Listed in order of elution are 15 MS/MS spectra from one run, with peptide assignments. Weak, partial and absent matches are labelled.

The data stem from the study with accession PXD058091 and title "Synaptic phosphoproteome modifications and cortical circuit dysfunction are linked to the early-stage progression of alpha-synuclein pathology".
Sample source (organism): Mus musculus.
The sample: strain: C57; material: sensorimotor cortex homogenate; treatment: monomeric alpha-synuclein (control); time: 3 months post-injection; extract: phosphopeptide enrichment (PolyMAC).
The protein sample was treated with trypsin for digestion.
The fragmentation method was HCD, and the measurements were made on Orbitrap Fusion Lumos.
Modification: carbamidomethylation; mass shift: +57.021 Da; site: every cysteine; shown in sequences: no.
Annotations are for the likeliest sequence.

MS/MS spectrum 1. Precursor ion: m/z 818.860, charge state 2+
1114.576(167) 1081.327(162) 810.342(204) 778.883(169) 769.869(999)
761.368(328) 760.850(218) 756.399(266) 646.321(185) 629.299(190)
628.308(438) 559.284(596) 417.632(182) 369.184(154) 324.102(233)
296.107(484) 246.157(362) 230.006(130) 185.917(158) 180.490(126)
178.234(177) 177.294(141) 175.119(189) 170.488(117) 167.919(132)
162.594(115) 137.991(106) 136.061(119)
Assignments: 175.12 y1 +R, 246.16 y2 +A, 559.28 y5 +PSE, 324.10 b2 +CY, 628.31 y6-98, 756.40 y7-98, 1114.58 y10-98, 296.11 a2, 769.87 precursor-98(2+), 810.34 precursor-17(2+)
Suggested sequence: CYTTEKKS[+79.9663]PSEAR
How sure: very strong, 98%
Share of listed intensity explained: 58%
Neutral mass: 1635.705 Da
Residues the ladder does not order: C1-Y2, T3-S8, P9-E11

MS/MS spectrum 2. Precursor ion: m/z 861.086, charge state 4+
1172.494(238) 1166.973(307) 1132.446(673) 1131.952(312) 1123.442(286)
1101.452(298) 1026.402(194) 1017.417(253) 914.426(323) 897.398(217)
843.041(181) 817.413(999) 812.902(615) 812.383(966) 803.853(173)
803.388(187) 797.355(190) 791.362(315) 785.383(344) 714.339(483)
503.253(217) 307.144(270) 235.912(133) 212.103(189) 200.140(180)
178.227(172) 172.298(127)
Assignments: 307.14 y2 +CK, 797.36 y6, 1101.45 y9 +GSC, 1172.49 y10 +A, 1132.45 y19(2+), 200.14 b2 +KA, 503.25 b5 +ESS, 714.34 b7 +PN, 785.38 b8 +A, 914.43 b9 +E, 1026.40 y8-18, 1123.44 y19-18(2+), 897.40 b9-17, 212.10 PN internal
Suggested sequence: KAESSPNAEPS[+79.9663]DEGNS[+79.9663]REHSAGSCTNFQCK
How sure: very weak, 35%
Other contenders: KAESSPNAEPSDEGNS[+79.9663]REHS[+79.9663]AGSCTNFQCK - very weak, 25%; KAESSPNAEPS[+79.9663]DEGNSREHS[+79.9663]AGSCTNFQCK - very weak, 25%
Positional isomers that this scan does not fully resolve.
Neutral mass: 3440.315 Da

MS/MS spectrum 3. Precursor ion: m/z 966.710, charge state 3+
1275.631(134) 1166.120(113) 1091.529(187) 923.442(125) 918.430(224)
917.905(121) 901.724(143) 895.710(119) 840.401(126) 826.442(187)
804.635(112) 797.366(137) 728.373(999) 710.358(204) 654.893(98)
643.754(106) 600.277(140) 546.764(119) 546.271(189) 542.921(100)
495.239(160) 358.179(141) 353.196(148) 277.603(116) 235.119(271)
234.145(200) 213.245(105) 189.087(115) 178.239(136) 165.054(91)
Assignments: 234.15 y2 +SK, 728.37 y6, 1091.53 y9 +PHE, 546.27 y9(2+), 353.20 y3-18, 710.36 y6-18, 189.09 a2, 235.12 PH internal, 358.18 PPY internal, 495.24 PPYH internal
Suggested sequence: DTDS[+79.9663]TGS[+79.9663]PDRDGMQPSPHEPPYHSK
How sure: very weak, 15%
Other contenders: DT[+79.9663]DSTGS[+79.9663]PDRDGMQPSPHEPPYHSK - very weak, 10%; DTDST[+79.9663]GS[+79.9663]PDRDGMQPSPHEPPYHSK - very weak, 10%; DTDSTGS[+79.9663]PDRDGMQPS[+79.9663]PHEPPYHSK - very weak, 5%; none of these - weak, 60%
Positional isomers that this scan does not fully resolve.
Neutral mass: 2897.108 Da

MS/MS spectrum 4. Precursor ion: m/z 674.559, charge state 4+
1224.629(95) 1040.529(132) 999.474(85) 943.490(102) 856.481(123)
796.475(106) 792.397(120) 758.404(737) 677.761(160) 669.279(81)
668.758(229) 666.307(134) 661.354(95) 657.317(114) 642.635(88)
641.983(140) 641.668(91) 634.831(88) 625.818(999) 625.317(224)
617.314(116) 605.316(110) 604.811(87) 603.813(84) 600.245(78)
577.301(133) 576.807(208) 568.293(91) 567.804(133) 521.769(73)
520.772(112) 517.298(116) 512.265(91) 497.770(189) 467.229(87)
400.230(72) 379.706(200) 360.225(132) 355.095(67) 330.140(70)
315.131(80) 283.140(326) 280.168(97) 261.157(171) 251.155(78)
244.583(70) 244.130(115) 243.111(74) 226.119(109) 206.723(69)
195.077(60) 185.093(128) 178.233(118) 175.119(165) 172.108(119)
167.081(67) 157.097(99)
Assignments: 517.30 y5, 661.35 y7 +GS, 758.40 y8 +P, 379.71 y8(2+), 943.49 y10 +GQ, 1040.53 y11 +P, 520.77 y11(2+), 603.81 y13-98(2+), 283.14 PGQ internal
Suggested sequence: GAHAHSGPTSAGSSSVPS[+79.9663]PGQPGSPSVSK
How sure: very weak, 20%
Other contenders: GAHAHSGPTSAGSSS[+79.9663]VPSPGQPGSPSVSK - very weak, 10%; GAHAHSGPTSAGSS[+79.9663]SVPSPGQPGSPSVSK - very weak, 5%; GAHAHS[+79.9663]GPTSAGSSSVPSPGQPGSPSVSK - very weak, 5%; none of these - weak, 60%
Positional isomers that this scan does not fully resolve.
Neutral mass: 2694.207 Da

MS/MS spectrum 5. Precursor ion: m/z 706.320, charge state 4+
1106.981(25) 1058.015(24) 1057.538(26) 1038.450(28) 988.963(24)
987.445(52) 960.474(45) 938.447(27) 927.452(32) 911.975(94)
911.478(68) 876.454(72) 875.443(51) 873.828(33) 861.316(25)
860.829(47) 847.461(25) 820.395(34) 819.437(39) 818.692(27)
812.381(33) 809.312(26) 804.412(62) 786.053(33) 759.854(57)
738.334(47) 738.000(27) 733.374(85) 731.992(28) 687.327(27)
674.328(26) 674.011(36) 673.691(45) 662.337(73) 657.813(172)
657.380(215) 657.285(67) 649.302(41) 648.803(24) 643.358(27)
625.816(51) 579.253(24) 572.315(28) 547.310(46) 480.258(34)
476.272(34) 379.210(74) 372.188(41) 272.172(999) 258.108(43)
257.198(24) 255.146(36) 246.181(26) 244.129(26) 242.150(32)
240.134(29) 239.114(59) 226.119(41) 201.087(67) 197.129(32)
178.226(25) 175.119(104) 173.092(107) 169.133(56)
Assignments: 175.12 y1 +R, 272.17 y2 +P, 643.36 y5 +QKD, 242.15 b2 +LQ, 379.21 b3 +H, 480.26 b4 +T, 820.40 b8, 255.15 y2-17, 226.12 GPA internal, 372.19 QKD internal
Suggested sequence: LQHTGPADDGATRS[+79.9663]PSIDS[+79.9663]IQKDPR
How sure: weak, 45%
Other contenders: LQHTGPADDGATRS[+79.9663]PS[+79.9663]IDSIQKDPR - very weak, 20%; LQHTGPADDGATRSPS[+79.9663]IDS[+79.9663]IQKDPR - very weak, 10%; LQHTGPADDGAT[+79.9663]RS[+79.9663]PSIDSIQKDPR - very weak, 10%; none of these - very weak, 15%
Positional isomers that this scan does not fully resolve.
Neutral mass: 2821.251 Da

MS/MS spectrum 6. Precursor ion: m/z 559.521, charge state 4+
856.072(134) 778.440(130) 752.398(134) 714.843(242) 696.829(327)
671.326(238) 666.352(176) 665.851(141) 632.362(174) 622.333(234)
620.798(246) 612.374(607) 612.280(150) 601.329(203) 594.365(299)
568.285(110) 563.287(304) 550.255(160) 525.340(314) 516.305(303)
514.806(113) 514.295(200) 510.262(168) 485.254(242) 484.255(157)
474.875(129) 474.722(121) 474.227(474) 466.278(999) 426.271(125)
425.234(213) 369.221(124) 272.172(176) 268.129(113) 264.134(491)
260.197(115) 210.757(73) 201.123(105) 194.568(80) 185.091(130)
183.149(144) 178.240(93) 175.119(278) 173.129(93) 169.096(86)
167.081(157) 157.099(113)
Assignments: 175.12 y1 +R, 272.17 y2 +P, 369.22 y3 +P, 466.28 y4 +P, 426.27 b4, 525.34 b5 +V, 612.37 b6 +S, 563.29 y10-98(2+), 620.80 y11-98(2+), 671.33 y12-98(2+), 714.84 y13-98(2+), 594.37 b6-18, 778.44 b8-18, 157.10 SP-28 internal, 167.08 SP-18 internal, 173.13 LS-28 internal, 185.09 SP internal, 201.12 LS internal
Suggested sequence: KPLSVSPSTDGLRS[+79.9663]PS[+79.9663]PPPR
How sure: very strong, 99%
Share of listed intensity explained: 47%
Neutral mass: 2234.055 Da
Residues the ladder does not order: K1-S4, P7-S16

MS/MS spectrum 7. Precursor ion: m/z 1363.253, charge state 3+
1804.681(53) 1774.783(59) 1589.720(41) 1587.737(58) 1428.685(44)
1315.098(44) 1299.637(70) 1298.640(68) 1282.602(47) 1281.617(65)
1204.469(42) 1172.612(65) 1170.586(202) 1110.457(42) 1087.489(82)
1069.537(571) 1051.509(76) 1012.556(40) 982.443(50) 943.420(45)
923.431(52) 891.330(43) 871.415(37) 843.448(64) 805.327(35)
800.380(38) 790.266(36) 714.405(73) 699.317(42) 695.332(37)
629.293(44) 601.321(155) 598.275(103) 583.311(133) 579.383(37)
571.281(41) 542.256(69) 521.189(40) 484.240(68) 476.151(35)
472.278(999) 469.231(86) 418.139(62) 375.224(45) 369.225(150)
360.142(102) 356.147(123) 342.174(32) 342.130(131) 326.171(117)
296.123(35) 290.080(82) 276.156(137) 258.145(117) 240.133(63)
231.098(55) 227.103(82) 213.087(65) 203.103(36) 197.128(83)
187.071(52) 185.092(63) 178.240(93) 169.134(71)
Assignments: 276.16 y2 +EK, 375.22 y3 +V, 472.28 y4 +P, 601.32 y5 +E, 714.41 y6 +L, 843.45 y7 +E, 1069.54 y9 +PE, 1170.59 y10 +T, 1298.64 y11 +Q, 1587.74 y13 +CE, 231.10 b2 +ET, 360.14 b3 +E, 258.15 y2-18, 583.31 y5-18, 1281.62 y11-17, 213.09 b2-18, 342.13 b3-18, 800.38 b8-18, 871.42 b9-18, 1087.49 b11-98, 203.10 a2, 169.13 PV-28 internal, 187.07 EG internal, 197.13 PV internal, 227.10 PE internal, 290.08 EC internal, 326.17 EPV internal, 356.15 PEE internal, 418.14 CEQ internal, 469.23 PEEL internal, 598.28 PEELE internal, 1299.64 y11 13C
Suggested sequence: ETEVSKGSAES[+79.9663]PDEGITTTEGEGECEQTPEELEPVEK
How sure: weak, 55%
Other contenders: ETEVSKGS[+79.9663]AESPDEGITTTEGEGECEQTPEELEPVEK - very weak, 10%; ETEVS[+79.9663]KGSAESPDEGITTTEGEGECEQTPEELEPVEK - very weak, 10%; none of these - very weak, 25%
Positional isomers that this scan does not fully resolve.
Neutral mass: 4086.737 Da

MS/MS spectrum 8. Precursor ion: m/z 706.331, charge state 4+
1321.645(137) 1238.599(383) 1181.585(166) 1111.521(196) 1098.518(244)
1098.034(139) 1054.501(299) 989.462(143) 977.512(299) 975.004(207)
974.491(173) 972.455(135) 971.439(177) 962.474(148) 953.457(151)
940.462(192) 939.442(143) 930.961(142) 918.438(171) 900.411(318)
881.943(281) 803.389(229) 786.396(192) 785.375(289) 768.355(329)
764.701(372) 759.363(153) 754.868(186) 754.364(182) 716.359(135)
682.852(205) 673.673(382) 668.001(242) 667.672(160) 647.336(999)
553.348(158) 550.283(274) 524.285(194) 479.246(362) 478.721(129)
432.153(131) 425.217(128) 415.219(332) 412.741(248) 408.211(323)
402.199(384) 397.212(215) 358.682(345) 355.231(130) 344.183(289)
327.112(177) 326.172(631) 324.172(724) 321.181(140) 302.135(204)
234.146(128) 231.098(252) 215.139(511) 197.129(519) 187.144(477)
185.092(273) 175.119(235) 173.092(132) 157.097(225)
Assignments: 234.15 y2 +SK, 321.18 y3 +S, 408.21 y4 +S, 479.25 y5 +A, 550.28 y6 +A, 647.34 y7 +P, 324.17 y7(2+), 939.44 y19(2+), 215.14 b2 +LT, 344.18 b3 +E, 415.22 b4 +A, 716.36 y8-98, 358.68 y8-98(2+), 803.39 y9-98, 402.20 y9-98(2+), 989.46 y11-98, 197.13 b2-18, 326.17 b3-18, 397.21 b4-18, 754.36 b15-18(2+), 187.14 a2, 157.10 VG internal, 185.09 PS internal, 231.10 TE internal, 302.14 TEA internal, 425.22 SISH internal, 432.15 PSCS internal, 754.87 b15-18(2+) 13C
Suggested sequence: LTEAPSCSVSISHVGPIADSS[+79.9663]PAASSSK
How sure: strong, 90%
Share of listed intensity explained: 54%
Neutral mass: 2821.295 Da
Residues the ladder does not order: L1-T2, P5-V9, S10-S21, S27-K28

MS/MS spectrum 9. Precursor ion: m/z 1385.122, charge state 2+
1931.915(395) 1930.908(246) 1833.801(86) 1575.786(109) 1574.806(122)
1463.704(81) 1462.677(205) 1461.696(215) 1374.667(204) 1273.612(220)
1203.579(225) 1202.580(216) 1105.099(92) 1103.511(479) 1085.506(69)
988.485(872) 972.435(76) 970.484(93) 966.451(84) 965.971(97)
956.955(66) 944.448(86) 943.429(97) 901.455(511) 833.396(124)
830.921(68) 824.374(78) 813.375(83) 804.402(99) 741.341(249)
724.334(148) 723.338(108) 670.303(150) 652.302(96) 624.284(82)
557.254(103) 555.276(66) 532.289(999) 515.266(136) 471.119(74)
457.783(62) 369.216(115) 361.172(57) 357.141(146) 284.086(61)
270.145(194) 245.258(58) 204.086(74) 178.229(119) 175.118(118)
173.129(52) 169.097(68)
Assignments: 175.12 y1 +R, 532.29 y4 +PPY, 804.40 y7 +GSQ, 901.46 y8 +P, 988.49 y9 +S, 1103.51 y10 +D, 1202.58 y11 +V, 1273.61 y12 +A, 1374.67 y13 +T, 1461.70 y14 +S, 1930.91 y19, 965.97 y19(2+), 515.27 y4-17, 970.48 y9-18, 1085.51 y10-18, 956.96 y19-18(2+), 270.15 b3-98, 369.22 b4-98, 555.28 b6-98, 670.30 b7-98, 741.34 b8-98, 173.13 a2, 169.10 AP internal, 357.14 PGSD internal, 557.25 PGSDLS internal, 1203.58 y11 13C, 1931.92 y19 13C
Suggested sequence: TVS[+79.9663]VEGDAPGSDLSTAVDSPGSQPPYR
How sure: moderate, 75%
Other contenders: T[+79.9663]VSVEGDAPGSDLSTAVDSPGSQPPYR - very weak, 20%
Positional isomers that this scan does not fully resolve.
Neutral mass: 2768.229 Da

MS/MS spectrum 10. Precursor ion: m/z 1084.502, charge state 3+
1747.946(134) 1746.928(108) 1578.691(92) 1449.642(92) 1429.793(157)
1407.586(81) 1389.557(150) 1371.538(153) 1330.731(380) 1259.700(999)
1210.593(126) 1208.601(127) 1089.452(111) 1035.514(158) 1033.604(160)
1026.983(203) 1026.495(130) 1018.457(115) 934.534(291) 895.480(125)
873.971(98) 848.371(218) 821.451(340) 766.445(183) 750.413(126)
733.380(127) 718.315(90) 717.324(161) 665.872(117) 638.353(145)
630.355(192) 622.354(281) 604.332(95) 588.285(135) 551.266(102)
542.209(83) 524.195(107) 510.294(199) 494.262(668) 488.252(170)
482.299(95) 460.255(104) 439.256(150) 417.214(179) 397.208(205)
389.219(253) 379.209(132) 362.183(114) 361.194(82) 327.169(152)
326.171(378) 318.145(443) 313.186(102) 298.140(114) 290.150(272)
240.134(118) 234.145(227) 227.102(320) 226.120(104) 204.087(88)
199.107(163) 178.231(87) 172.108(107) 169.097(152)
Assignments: 234.15 y2 +SK, 397.21 y3 +Y, 199.11 y3(2+), 494.26 y4 +P, 622.35 y5 +K, 750.41 y6 +Q, 821.45 y7 +A, 934.53 y8 +L, 1033.60 y9 +V, 1259.70 y11 +PE, 630.36 y11(2+), 1330.73 y12 +A, 665.87 y12(2+), 1429.79 y13 +V, 1746.93 y16 +PGY, 873.97 y16(2+), 717.32 b7, 848.37 b8 +M, 733.38 y6-17, 169.10 AP internal, 227.10 PE internal, 298.14 APE internal, 313.19 LAQ internal, 318.15 VMS internal, 326.17 PEV internal, 389.22 KPY internal, 417.21 PGYV internal, 439.26 PEVL internal, 488.25 PGYVA internal, 510.29 PEVLA internal, 638.35 PEVLAQ internal, 1747.95 y16 13C
Suggested sequence: MEGKGDVMSTACGT[+79.9663]PGYVAPEVLAQKPYSK
How sure: weak, 45%
Other contenders: MEGKGDVMS[+79.9663]TACGTPGYVAPEVLAQKPYSK - very weak, 25%; MEGKGDVMST[+79.9663]ACGTPGYVAPEVLAQKPYSK - very weak, 20%
Positional isomers that this scan does not fully resolve.
Neutral mass: 3250.484 Da

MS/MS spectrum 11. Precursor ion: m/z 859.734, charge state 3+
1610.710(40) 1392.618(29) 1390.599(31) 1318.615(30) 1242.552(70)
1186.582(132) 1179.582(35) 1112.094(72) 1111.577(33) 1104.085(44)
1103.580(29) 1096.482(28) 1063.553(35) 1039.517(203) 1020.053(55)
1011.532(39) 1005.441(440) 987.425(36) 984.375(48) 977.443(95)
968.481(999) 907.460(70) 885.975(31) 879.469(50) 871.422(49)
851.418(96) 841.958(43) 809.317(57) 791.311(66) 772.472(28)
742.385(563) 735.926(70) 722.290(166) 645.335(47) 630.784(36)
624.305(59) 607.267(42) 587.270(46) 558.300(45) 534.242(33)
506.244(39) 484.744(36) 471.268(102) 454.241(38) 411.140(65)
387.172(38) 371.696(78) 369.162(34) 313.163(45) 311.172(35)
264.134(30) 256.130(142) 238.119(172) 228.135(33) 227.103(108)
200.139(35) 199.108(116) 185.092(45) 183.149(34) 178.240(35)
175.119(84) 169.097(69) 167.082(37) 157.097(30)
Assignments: 175.12 y1 +R, 471.27 y5, 558.30 y6 +S, 645.34 y7 +S, 742.39 y8 +P, 371.70 y8(2+), 871.42 y9 +E, 968.48 y10 +P, 484.74 y10(2+), 1039.52 y11 +A, 1186.58 y12 +F, 411.14 b3 +SRS[+79.9663], 607.27 b5 +PV, 722.29 b6 +D, 809.32 b7 +S, 1005.44 b9 +PV, 587.27 b11(2+) +PA, 630.78 b12(2+) +S, 454.24 y5-17, 313.16 b3-98, 624.31 b6-98, 791.31 b7-18, 907.46 b9-98, 987.43 b9-18, 1242.55 b12-18, 977.44 a9, 157.10 SP-28 internal, 167.08 SP-18 internal, 169.10 PA internal, 185.09 SP internal, 199.11 PE-28 internal, 227.10 PE internal, 238.12 PAS-18 internal, 256.13 PAS internal, 387.17 PASM internal, 534.24 PASMF internal
Suggested sequence: SRS[+79.9663]PVDSPVPASMFAPEPSSPGAAR
How sure: strong, 90%
Other contenders: S[+79.9663]RSPVDSPVPASMFAPEPSSPGAAR - very weak, 5%
Positional isomers that this scan does not fully resolve.
Share of listed intensity explained: 80%
Neutral mass: 2576.180 Da
Residues the ladder does not order: S1-S3, P4-V5, P8-V9, P10-A11, P21-A24

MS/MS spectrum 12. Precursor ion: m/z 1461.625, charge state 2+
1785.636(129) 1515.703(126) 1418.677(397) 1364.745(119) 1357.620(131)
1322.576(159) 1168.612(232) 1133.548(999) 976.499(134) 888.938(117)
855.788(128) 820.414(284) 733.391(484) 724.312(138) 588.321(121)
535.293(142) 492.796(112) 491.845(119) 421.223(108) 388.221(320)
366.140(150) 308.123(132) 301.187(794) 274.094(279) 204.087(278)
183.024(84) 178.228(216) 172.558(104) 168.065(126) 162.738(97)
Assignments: 301.19 y3 +PGK, 388.22 y4 +S, 535.29 y5 +F, 733.39 y7 +PT, 820.41 y8 +S, 1133.55 y11 +PSE, 1418.68 y14 +PST, 308.12 b3 +GYS
Suggested sequence: GYSYFTGSS[+79.9663]PPLS[+79.9663]PSTPSESPTFSPGK
How sure: weak, 40%
Other contenders: GYSYFTGS[+79.9663]SPPLS[+79.9663]PSTPSESPTFSPGK - very weak, 10%; GYSYFTGS[+79.9663]S[+79.9663]PPLSPSTPSESPTFSPGK - very weak, 10%; GYSYFT[+79.9663]GSSPPLS[+79.9663]PSTPSESPTFSPGK - very weak, 5%; none of these - very weak, 35%
Positional isomers that this scan does not fully resolve.
Neutral mass: 2921.235 Da

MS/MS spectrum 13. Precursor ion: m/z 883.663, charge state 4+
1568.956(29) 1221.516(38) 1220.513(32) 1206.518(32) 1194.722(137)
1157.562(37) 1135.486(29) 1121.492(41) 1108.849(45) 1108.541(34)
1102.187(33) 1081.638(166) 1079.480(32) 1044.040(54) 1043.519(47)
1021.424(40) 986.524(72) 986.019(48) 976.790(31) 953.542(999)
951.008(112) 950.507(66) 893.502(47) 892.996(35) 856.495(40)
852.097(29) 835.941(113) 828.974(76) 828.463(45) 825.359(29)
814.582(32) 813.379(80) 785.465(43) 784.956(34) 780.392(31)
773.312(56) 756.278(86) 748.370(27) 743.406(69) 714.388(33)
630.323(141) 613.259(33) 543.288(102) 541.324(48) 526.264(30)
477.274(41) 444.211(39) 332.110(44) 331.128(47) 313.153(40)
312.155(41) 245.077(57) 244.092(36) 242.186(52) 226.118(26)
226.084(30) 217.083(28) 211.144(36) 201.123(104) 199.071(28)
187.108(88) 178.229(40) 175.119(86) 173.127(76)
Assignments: 175.12 y1 +R, 543.29 y5, 630.32 y6 +S, 743.41 y7 +I, 856.50 y8 +L, 953.54 y9 +P, 477.27 y9(2+), 1081.64 y10 +K, 541.32 y10(2+), 1194.72 y11 +L, 784.96 y15(2+), 828.46 y16(2+) +S, 893.00 y17(2+) +E, 950.51 y18(2+) +D, 986.02 y19(2+) +A, 201.12 b2 +IS, 444.21 b4 +EN, 526.26 y5-17, 312.16 b3-18, 825.36 b15-98(2+), 173.13 a2, 199.07 SE-18 internal, 211.14 PL internal, 217.08 SE internal, 226.08 EN-18 internal, 242.19 LK internal, 244.09 EN internal, 245.08 DE internal, 331.13 SEN internal, 332.11 DES internal, 893.50 y17(2+) 13C, 951.01 y18(2+) 13C, 986.52 y19(2+) 13C
Suggested sequence: ISENYSDKS[+79.9663]DVENADESSSSILKPLISPAAER
How sure: weak, 50%
Other contenders: ISENYS[+79.9663]DKSDVENADESSSSILKPLISPAAER - weak, 45%
Positional isomers that this scan does not fully resolve.
Neutral mass: 3530.623 Da

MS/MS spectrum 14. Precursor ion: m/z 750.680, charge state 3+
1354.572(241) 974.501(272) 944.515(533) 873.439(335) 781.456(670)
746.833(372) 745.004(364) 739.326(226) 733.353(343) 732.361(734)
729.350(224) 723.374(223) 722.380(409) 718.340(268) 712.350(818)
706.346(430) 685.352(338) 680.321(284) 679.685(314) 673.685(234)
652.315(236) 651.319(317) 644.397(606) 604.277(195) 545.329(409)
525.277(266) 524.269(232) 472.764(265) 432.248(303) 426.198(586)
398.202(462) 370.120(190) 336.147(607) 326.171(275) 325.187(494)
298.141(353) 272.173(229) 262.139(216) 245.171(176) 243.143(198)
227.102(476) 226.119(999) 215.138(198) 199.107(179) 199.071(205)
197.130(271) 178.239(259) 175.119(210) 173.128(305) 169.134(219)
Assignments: 262.14 y2 +DK, 432.25 y4 +GL, 545.33 y5 +L, 644.40 y6 +V, 781.46 y7 +H, 944.52 y8 +Y, 472.76 y8(2+), 243.14 b4(2+), 745.00 precursor-17(3+)
Suggested sequence: QRSLS[+79.9663]TSGES[+79.9663]LYHVLGLDK
How sure: very weak, 15%
Other contenders: QRSLS[+79.9663]TS[+79.9663]GESLYHVLGLDK - very weak, 10%; QRSLSTS[+79.9663]GES[+79.9663]LYHVLGLDK - very weak, 10%; QRS[+79.9663]LS[+79.9663]TSGESLYHVLGLDK - very weak, 10%; none of these - weak, 55%
Positional isomers that this scan does not fully resolve.
Neutral mass: 2249.018 Da

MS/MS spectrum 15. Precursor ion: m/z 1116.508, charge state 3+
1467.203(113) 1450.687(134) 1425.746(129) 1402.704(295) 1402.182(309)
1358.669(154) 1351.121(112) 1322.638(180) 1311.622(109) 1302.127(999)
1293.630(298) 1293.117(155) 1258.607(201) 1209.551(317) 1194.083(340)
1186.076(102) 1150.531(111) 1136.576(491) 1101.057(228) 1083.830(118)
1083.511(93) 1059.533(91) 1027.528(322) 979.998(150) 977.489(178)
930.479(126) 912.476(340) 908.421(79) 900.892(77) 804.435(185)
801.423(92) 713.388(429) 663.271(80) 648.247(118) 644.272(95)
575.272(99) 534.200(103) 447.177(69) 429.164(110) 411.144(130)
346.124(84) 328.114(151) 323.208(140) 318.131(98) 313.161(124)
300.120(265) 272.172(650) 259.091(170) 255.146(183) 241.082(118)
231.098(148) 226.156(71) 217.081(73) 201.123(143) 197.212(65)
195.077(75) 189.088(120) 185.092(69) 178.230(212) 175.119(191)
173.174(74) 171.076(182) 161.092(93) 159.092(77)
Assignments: 175.12 y1 +R, 272.17 y2 +P, 575.27 y5 +SSE, 930.48 y8 +ELL, 1059.53 y9 +E, 1425.75 y12 +PIR, 713.39 y12(2+), 1351.12 y23(2+), 189.09 b2 +ST, 318.13 b3 +E, 447.18 b4 +E, 534.20 b5 +S, 255.15 y2-17, 912.48 y8-18, 804.44 y14-98(2+), 1027.53 y18-98(2+), 1101.06 y19-98(2+), 1136.58 y20-98(2+), 1194.08 y21-98(2+), 1258.61 y22-98(2+), 1302.13 y23-98(2+), 1358.67 y24-98(2+), 1402.18 y25-98(2+), 171.08 b2-18, 300.12 b3-18, 429.16 b4-18, 161.09 a2, 1083.83 precursor-98(3+), 201.12 SL internal, 217.08 ES internal, 231.10 TE internal, 241.08 EE-18 internal, 259.09 EE internal, 328.11 EES-18 internal, 346.12 EES internal
Suggested sequence: STEESLSEDAFTESELS[+79.9663]PIREELLSSEPR
How sure: strong, 95%
Share of listed intensity explained: 67%
Neutral mass: 3346.502 Da
Residues the ladder does not order: S1-T2, S7-S17, P18-R20, E22-L24, S25-E27